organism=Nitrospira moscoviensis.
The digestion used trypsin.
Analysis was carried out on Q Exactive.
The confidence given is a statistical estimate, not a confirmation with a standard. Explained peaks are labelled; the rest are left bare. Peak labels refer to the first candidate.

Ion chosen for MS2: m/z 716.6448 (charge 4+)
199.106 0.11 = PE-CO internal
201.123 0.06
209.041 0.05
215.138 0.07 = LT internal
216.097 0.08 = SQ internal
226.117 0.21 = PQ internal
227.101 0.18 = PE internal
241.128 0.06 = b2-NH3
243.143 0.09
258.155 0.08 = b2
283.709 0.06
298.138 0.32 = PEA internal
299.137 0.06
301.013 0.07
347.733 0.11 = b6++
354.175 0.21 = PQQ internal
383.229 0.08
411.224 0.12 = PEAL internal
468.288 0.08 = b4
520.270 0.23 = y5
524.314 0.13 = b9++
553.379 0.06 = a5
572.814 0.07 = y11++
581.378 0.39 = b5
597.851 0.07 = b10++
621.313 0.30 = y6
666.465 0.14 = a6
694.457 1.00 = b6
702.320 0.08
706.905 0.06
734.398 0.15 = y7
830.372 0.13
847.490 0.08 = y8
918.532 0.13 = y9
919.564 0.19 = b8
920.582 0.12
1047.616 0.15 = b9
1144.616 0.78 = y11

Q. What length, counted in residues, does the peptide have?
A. Length: 27 residues.

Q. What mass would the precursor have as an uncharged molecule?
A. With 1.00728 as the proton mass, (m/z − 1.00728) × 4 = 2862.550 Da.

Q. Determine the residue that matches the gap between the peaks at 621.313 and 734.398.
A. Delta = 113.085; match: leucine or isoleucine (L/I) (residue mass 113.084).

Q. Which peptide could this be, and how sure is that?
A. TRPIILPQQFGGSQPVPEALLTGSQTK
Confidence in the match: confident

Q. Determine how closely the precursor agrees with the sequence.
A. Using the theoretical m/z of 716.6474, one obtains an error of -3.6 ppm.

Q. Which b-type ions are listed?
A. b2, b4, b5, b6, b8, b9 and b10.

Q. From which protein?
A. Biotin carboxyl carrier protein of acetyl-CoA carboxylase (accB, A0A0K2GC14), residues 13 to 39.

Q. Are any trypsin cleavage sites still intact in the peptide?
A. The peptide contains none.